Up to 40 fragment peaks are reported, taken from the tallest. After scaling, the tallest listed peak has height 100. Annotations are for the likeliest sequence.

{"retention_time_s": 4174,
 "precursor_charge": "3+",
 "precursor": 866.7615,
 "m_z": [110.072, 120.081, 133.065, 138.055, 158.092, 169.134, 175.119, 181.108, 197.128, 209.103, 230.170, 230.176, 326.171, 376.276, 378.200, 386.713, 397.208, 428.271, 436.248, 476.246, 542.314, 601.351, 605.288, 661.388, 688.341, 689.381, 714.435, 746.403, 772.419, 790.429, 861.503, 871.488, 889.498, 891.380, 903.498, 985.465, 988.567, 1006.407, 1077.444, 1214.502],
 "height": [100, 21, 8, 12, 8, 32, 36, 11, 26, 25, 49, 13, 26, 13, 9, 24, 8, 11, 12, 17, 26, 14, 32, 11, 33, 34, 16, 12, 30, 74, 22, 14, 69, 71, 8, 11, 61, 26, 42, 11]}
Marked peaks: 175.119 [y1 +R], 476.246 [y4 +TAE], 605.288 [y5 +E], 891.380 [y9], 1006.407 [y10 +D], 1077.444 [y11 +A], 1214.502 [y12 +H], 428.271 [b2 +(+229.16)-PT], 542.314 [b3 +N], 689.381 [b4 +F], 790.429 [b5 +T], 889.498 [b6 +V], 988.567 [b7 +V], 158.092 [y1-17], 772.419 [b5-18], 871.488 [b6-18], 661.388 [a4], 861.503 [a6], 169.134 [int VP-28], 181.108 [int AH-28], 197.128 [int VP], 209.103 [int AH], 326.171 [int PVE], 397.208 [int PVEA], 110.072 [imm H], 120.081 [imm F], 230.170 [cleaved tag]
Leading candidate: (+229.16)-PTNFTVVPVEAHADGGGDETAER (99%)
Mods: a TMT 6/10/11-plex tag on the N-terminus
Formula: C108[13C]4H173N30[15N]O40
Calculated monoisotopic mass: 2597.2561 Da
Mass error: +2.5 ppm
Matched intensity: 83%
From protein: Solute carrier family 12 member 7 (SLC12A7, Q9Y666)
Protein's organism: Homo sapiens
Measured neutral mass: 2597.263 Da
Order not fixed by the main ion series: P1-T2, P8-A11, G15-D18, T20-E22

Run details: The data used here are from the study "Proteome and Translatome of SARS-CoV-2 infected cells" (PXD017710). Organism of origin: Homo sapiens. Digestion protease: trypsin. Fragment spectra were generated by HCD and measured on Q Exactive HF.